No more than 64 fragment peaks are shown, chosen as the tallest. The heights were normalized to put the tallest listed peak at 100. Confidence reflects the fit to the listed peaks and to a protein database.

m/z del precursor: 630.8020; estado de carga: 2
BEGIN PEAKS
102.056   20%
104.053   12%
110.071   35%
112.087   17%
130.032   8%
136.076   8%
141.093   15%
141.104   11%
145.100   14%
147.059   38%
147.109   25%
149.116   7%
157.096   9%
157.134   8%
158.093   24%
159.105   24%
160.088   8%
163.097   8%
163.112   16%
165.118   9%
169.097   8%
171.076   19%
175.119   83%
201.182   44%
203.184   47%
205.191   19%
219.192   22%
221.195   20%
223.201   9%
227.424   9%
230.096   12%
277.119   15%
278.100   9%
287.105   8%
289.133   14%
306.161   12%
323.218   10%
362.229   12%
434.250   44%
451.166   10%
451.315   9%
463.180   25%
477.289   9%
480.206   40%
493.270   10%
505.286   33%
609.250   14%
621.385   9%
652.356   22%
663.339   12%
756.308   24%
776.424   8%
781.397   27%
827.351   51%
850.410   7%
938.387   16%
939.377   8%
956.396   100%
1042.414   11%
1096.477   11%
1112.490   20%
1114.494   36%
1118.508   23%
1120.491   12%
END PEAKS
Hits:
#1 [iTRAQ8plex]-EAFEC[Propionamide]MR, probability 90%
Theoretical neutral mass: 1259.5945 Da
Explained intensity: 37%
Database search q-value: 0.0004
Measured neutral mass: 1259.589 Da
Interpreted peaks: 175.12 [y1] | 306.16 [y2] | 480.21 [y3] | 609.25 [y4] | 756.31 [y5] | 827.35 [y6] | 434.25 [b1] | 505.29 [b2] | 652.36 [b3] | 781.40 [b4] | 158.09 [y1-NH3] | 289.13 [y2-NH3] | 463.18 [y3-NH3] | 477.29 [a2] | 102.06 [imm E] | 104.05 [imm M] | 112.09 [imm R-NH3]

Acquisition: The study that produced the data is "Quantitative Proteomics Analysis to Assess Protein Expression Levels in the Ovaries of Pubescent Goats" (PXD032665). The sample was sourced from Capra hircus. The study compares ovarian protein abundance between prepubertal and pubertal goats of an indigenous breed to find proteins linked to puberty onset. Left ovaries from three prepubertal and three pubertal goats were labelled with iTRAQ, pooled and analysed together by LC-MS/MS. Conditions of this sample: strain: Anhui white goat; material: ovary; itraq mix: prepubertal and pubertal ovaries. The protein sample was treated with trypsin for digestion. MS used: Q Exactive HF.